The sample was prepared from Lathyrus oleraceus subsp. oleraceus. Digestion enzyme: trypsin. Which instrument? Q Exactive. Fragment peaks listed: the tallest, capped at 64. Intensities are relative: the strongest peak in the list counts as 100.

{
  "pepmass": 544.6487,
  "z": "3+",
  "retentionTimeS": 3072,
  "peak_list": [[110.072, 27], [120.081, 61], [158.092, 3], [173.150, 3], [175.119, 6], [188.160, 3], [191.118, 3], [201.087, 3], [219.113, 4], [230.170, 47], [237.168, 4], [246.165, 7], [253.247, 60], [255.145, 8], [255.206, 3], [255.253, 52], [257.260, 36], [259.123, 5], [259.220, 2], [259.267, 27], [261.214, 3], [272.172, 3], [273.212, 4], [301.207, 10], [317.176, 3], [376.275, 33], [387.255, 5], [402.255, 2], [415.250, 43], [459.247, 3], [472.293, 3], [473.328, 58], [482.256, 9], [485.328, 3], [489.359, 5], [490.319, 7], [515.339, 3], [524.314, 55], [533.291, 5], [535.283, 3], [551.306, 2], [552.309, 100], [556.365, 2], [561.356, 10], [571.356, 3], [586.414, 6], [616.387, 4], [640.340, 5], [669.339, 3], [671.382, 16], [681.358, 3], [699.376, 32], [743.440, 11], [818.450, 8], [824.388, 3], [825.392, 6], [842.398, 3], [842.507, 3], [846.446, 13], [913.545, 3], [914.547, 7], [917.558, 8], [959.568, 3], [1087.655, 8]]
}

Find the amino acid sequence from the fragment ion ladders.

The precursor sits at m/z 544.6487 with charge 3+, so the neutral mass is 1630.924 Da.

Reading the y ions from the C-terminus, with water plus a proton (19.018) as the start:
y1 376.275: +357.257 = K(+229.16)
y2 473.328: +97.053 = P
y3 586.414: +113.086 = L/I
Step from the last y ion to MH+: 1045.52 = a gap that this step does not resolve

b-ion series, N-terminus onward, starting at 1.007 (a proton):
b1 301.207: +300.200 = A with the terminal +229.16
b2 415.250: +114.043 = N
b3 552.309: +137.059 = H
b4 699.376: +147.067 = F
b5 846.446: +147.070 = F

From b 846.446, y 586.414 and the neutral mass: 200.08 = a gap that could be A + E, or C + P

Result: (+229.16)-ANHFF(200.08 Da)LPK(+229.16), incomplete where a mass is shown. I and L are not distinguished.

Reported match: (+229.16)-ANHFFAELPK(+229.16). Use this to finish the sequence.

200.08 Da is AE, whose residues add up to 200.080.
Peptide mass: 1630.924 Da (calculated).

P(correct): 99%
Ion assignments: {"y1 +K(+229.16)": 376.275, "y2 +P": 473.328, "y2 2+": 237.168, "y3 +L": 586.414, "b1 +(+229.16)-A": 301.207, "b2 +N": 415.250, "b3 +H": 552.309, "b4 +F": 699.376, "b5 +F": 846.446, "b6 2+ +A": 459.247, "b3-NH3": 535.283, "a1": 273.212, "a2": 387.255, "a3": 524.314, "a4": 671.382, "a5": 818.450, "FA-CO internal": 191.118, "AE internal": 201.087, "FA internal": 219.113, "imm. H": 110.072, "imm. F": 120.081, "whole tag": 230.170}